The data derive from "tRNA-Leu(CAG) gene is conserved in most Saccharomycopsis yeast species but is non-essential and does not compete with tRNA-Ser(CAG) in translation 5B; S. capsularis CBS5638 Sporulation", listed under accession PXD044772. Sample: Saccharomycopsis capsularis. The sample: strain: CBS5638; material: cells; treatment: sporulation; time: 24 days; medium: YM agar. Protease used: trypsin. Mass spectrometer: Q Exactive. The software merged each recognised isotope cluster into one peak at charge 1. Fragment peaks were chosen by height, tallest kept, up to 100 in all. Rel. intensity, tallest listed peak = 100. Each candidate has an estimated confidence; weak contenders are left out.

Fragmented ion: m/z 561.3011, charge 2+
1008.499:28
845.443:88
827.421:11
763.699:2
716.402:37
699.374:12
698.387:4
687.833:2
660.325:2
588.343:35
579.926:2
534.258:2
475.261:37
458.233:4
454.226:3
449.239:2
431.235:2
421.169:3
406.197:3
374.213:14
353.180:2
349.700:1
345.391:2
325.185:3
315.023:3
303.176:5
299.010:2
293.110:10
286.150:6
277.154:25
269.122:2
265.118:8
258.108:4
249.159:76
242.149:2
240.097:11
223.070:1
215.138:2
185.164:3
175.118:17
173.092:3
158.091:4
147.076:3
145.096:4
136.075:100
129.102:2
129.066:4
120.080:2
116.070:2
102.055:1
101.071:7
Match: IYEQLTAQR [99%]
PTMs: none
Theoretical neutral mass: 1120.5877 Da
Precursor error: -0.0 ppm
Share of listed intensity explained: 91%
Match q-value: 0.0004
Measured neutral mass: 1120.588 Da
Residues whose order the peaks leave open: none
Peak annotations:
imm(Q): 101.071
imm(E): 102.055
imm(Y): 136.075
int. TA-CO: 145.096
y1-NH3: 158.091
int. TA: 173.092
y1: 175.118
int. LT: 215.138
int. EQ-H2O: 240.097
int. QL: 242.149
a2: 249.159
int. EQ: 258.108
int. YE-CO: 265.118
b2: 277.154
y2-NH3: 286.150
int. YE: 293.110
y2: 303.176
y6-H2O++: 349.700
y3: 374.213
b3: 406.197
int. YEQ: 421.169
y4-NH3: 458.233
y4: 475.261
b4: 534.258
y5: 588.343
y6-H2O: 698.387
y6-NH3: 699.374
y6: 716.402
y7: 845.443
y8: 1008.499